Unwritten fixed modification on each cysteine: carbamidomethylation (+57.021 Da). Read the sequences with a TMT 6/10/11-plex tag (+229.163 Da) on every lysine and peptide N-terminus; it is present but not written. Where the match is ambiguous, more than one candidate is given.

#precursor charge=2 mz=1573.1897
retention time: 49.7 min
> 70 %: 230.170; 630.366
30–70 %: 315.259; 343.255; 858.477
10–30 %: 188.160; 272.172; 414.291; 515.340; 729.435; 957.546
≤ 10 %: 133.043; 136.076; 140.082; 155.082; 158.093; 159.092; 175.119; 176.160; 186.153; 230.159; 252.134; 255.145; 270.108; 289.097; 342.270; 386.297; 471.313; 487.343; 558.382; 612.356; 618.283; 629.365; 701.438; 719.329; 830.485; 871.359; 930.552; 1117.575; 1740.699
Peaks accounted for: cleaved tag (230.170); b4 (630.366); b1 (343.255); b6 (858.477); a1 (315.259); b2 (414.291); b5 (729.435); b7 (957.546); b3 (515.340); y2 (272.172); y1 (175.119); int. PG (155.082); a2 (386.297); y2-NH3 (255.145); a6 (830.485); y15 (1740.699); b4-H2O (612.356); y5 (719.329); int. CQ (289.097); imm C(cam) (133.043); imm W (159.092); a5 (701.438); y4 (618.283); a3 (487.343); y1-NH3 (158.093); b8 (1117.575); imm Y (136.076); int. PPG (252.134)
First choice: IATDVEVCQCPPGYSGSSCETCWPR
Confidence in the match: 0.99
Runners-up: -
Molecular formula: C128[13C]4H202N35[15N]O45S4
Error: +1.2 ppm
Matched intensity: 89%
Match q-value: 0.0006
Protein match: Laminin subunit alpha-2 (Lama2, Q60675)
Taxon: Mus musculus
Observed mass: 3144.365 Da
Order taken from the database: Q9-C10, P11-E20, C22-W23

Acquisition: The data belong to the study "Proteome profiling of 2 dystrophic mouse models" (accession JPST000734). Sample origin: Mus musculus. Experimental condition: strain: C57BL/6 background; material: tibialis anterior muscle; health: mixed: healthy and Duchenne muscular dystrophy models; time: 16 weeks of age; multiplexed genotypes: wild type, mdx, mdx52 (3 mice each); fraction: IEF fraction 23. Proteins were subjected to digestion with trypsin. Instrument and fragmentation method: Q Exactive, HCD.